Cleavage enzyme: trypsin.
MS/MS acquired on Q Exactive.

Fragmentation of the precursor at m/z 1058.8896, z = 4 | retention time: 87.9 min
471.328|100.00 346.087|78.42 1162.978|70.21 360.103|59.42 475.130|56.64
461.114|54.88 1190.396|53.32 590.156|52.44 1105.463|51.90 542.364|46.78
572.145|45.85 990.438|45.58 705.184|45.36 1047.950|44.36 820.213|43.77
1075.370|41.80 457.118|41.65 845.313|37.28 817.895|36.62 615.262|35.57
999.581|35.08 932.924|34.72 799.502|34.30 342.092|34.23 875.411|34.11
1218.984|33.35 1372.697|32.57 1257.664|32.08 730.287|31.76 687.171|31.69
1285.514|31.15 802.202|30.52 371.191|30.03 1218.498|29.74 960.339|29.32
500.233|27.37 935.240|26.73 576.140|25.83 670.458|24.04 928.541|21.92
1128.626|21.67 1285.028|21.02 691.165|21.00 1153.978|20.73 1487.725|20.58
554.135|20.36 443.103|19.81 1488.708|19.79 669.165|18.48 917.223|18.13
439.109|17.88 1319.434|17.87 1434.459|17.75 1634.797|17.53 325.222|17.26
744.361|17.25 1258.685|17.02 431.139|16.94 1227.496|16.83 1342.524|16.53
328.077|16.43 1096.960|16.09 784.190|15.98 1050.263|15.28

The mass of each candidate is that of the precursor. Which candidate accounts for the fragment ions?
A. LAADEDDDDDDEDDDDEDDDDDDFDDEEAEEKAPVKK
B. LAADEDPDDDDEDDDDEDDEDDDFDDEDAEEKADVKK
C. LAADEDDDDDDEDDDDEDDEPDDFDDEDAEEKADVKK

A, i.e. LAADEDDDDDDEDDDDEDDDDDDFDDEEAEEKAPVKK.

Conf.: 0.99
Marked peaks: 471.328 (y4), 542.364 (y5), 670.458 (y6), 799.502 (y7), 928.541 (y8), 999.581 (y9), 1128.626 (y10), 1257.664 (y11), 1372.697 (y12), 1487.725 (y13), 744.361 (y13++), 1634.797 (y14), 817.895 (y14++), 875.411 (y15++), 932.924 (y16++), 990.438 (y17++), 1047.950 (y18++), 1105.463 (y19++), 1162.978 (y20++), 1227.496 (y21++), 1342.524 (y23++), 371.191 (b4), 500.233 (b5), 615.262 (b6), 730.287 (b7), 845.313 (b8), 960.339 (b9), 1075.370 (b10), 1190.396 (b11), 1319.434 (b12), 1434.459 (b13), 1096.960 (y19-NH3++), 1153.978 (y20-H2O++), 1218.498 (y21-H2O++), 1218.984 (y21-NH3++), 325.222 (int. PVK), 342.092 (int. DED-H2O), 346.087 (int. DDD), 360.103 (int. DED), 431.139 (int. ADED), 461.114 (int. DDDD), 475.130 (int. DEDD)